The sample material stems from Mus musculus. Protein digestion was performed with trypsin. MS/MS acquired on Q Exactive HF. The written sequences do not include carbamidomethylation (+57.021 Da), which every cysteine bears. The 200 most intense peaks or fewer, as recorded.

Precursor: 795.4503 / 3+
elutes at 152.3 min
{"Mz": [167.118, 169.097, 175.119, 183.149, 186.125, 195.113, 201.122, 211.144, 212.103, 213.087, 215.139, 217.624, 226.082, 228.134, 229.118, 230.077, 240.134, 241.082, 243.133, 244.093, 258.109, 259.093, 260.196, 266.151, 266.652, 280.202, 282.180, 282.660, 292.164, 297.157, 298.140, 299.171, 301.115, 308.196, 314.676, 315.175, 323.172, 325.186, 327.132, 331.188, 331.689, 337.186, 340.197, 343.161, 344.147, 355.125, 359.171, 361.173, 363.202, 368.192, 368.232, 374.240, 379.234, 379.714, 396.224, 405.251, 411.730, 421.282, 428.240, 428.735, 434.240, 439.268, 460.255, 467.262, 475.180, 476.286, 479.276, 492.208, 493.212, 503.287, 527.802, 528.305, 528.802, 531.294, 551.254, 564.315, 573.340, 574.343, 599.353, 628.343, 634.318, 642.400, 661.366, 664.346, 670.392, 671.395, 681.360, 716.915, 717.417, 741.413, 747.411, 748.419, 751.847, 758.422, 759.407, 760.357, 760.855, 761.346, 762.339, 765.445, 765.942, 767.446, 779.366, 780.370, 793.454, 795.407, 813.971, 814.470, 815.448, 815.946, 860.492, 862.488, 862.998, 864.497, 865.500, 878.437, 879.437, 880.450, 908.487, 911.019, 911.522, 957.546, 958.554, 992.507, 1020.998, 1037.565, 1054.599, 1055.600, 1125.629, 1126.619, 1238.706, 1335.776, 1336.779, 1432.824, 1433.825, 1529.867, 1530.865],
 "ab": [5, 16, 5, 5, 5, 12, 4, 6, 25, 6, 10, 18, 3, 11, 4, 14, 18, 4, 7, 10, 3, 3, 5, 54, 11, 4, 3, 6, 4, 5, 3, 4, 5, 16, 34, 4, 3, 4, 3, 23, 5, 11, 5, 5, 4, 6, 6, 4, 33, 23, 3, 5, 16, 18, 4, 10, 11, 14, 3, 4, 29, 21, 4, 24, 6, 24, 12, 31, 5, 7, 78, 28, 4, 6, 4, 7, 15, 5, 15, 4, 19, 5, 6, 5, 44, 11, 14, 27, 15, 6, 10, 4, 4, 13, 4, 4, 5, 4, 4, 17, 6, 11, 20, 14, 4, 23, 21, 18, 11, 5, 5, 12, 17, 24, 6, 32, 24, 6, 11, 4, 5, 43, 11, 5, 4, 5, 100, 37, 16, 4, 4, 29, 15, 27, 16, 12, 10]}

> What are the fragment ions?
- 260.196: y(2)
- 374.240: y(3)
- 503.287: y(4)
- 634.318: y(5)
- 747.411: y(6)
- 860.492: y(7)
- 957.546: y(8)
- 479.276: y(8)++
- 1054.599: y(9)
- 527.802: y(9)++
- 1125.629: y(10)
- 1238.706: y(11)
- 1335.776: y(12)
- 1432.824: y(13)
- 716.915: y(13)++
- 1529.867: y(14)
- 765.445: y(14)++
- 813.971: y(15)++
- 862.488: y(16)++
- 911.019: y(17)++
- 228.134: b(3)
- 325.186: b(4)
- 396.224: b(5)
- 467.262: b(6)
- 564.315: b(7)
- 661.366: b(8)
- 758.422: b(9)
- 1037.565: y(9)-NH3
- 368.232: a(5)
- 439.268: a(6)
- 240.134: int(PAA)
- 266.151: int(APP)
- 282.180: int(PLA)
- 292.164: int(PPP)
- 308.196: int(PPL)
- 337.186: int(PAAP)
- 363.202: int(APPP)
- 379.234: int(PPLA)
- 405.251: int(PPPL)
- 421.282: int(PPLI)
- 434.240: int(PAAPP)
- 476.286: int(PPPLA)
- 531.294: int(PAAPPP)
- 573.340: int(PPPPLA)
- 599.353: int(PPPPPL)
- 681.360: int(PPLIME)
- 528.305: y(9)++ isotope
- 528.802: y(9)++ 2nd isotope
- 574.343: int(PPPPLA) isotope
- 717.417: y(13)++ isotope
- 748.419: y(6) isotope
- 765.942: y(14)++ isotope
- 814.470: y(15)++ isotope
- 911.522: y(17)++ isotope
- 958.554: y(8) isotope
- 1055.600: y(9) isotope
- 1336.779: y(12) isotope
- 1433.825: y(13) isotope
- 1530.865: y(14) isotope

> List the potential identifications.
AGVPAAPPPPPPPLAPPLIMENLK
Match probability: 99%
Alternatives: nothing close

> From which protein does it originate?
Leiomodin-1 (Lmod1, Q8BVA4), residues 523 to 546.

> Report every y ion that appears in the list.
y2, y3, y4, y5, y6, y7, y8, y9, y10, y11, y12, y13, y14, y15, y16 and y17.

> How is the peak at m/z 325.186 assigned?
Peak m/z 325.186 -> b(4): the first 4 residues (AGVP), charge 1+.

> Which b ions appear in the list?
b3, b4, b5, b6, b7, b8 and b9.